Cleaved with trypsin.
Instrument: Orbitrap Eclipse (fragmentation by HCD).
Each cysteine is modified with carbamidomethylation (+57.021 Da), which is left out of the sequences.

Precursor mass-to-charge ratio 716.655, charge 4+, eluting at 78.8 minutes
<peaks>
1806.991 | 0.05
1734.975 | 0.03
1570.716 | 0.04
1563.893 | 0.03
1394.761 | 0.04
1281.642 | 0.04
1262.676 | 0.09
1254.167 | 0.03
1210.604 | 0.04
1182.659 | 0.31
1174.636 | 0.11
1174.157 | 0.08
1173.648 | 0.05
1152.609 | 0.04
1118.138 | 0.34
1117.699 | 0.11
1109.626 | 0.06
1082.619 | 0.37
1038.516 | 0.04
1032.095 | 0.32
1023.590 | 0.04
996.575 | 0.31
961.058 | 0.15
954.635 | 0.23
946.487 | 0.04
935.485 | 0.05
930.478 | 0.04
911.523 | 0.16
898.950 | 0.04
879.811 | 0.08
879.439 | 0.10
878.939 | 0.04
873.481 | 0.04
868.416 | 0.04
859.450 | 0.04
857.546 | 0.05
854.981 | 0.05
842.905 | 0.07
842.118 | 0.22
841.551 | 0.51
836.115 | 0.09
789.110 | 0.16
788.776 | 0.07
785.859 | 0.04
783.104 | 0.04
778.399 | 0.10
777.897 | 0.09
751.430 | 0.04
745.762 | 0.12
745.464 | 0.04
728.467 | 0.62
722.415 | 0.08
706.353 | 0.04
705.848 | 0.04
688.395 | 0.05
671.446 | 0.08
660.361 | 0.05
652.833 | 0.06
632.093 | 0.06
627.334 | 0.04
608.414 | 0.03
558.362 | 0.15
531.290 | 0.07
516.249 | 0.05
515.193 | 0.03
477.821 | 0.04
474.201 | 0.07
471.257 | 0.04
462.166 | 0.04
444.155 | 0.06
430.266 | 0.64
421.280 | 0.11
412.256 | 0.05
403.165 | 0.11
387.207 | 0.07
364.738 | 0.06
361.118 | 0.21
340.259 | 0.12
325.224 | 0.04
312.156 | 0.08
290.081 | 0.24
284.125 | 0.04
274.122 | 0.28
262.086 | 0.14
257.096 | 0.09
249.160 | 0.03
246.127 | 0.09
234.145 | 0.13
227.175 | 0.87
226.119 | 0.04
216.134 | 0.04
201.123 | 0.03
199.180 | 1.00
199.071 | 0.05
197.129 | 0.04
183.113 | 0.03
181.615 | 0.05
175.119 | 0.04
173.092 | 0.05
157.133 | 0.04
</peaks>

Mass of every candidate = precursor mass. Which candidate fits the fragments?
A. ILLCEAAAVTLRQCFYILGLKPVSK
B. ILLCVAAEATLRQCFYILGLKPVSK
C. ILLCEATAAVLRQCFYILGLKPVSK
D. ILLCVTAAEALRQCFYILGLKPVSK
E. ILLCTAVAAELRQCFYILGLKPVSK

The answer is C. Compare the matched b and y ions: 23 for A, 20 for B, 27 for C, 21 for D and 20 for E.

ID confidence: confident, 99%
Peak identities: 173.09 -> int AT | 197.13 -> int PV | 199.18 -> a2 | 216.13 -> y2-H2O | 227.18 -> b2 | 234.15 -> y2 | 246.13 -> int LC-CO | 262.09 -> int CE-CO | 274.12 -> int LC | 290.08 -> int CE | 325.22 -> int KPV | 340.26 -> b3 | 361.12 -> int CEA | 364.74 -> y7^2 | 387.21 -> int LLC | 403.17 -> int LCE | 412.26 -> y4-H2O | 421.28 -> y8^2 | 430.27 -> y4 | 462.17 -> int CEAT | 474.20 -> int LCEA | 477.82 -> y9^2 | 516.25 -> int LLCE | 558.36 -> y5 | 671.45 -> y6 | 688.40 -> y18^3 | 728.47 -> y7 | 745.76 -> y20^3 | 788.78 -> y21^3 | 789.11 -> y21^3+i | 841.55 -> y8 | 842.12 -> y22^3 | 854.98 -> y14^2 | 879.81 -> y23^3 | 911.52 -> y15^2 | 946.49 -> b16-H2O^2 | 954.64 -> y9 | 961.06 -> y16^2 | 996.58 -> y17^2 | 1023.59 -> y18-NH3^2 | 1032.10 -> y18^2 | 1082.62 -> y19^2 | 1109.63 -> y20-NH3^2 | 1117.70 -> y10 | 1118.14 -> y20^2 | 1173.65 -> y21-H2O^2 | 1174.16 -> y21-NH3^2 | 1182.66 -> y21^2 | 1254.17 -> y22-NH3^2 | 1262.68 -> y22^2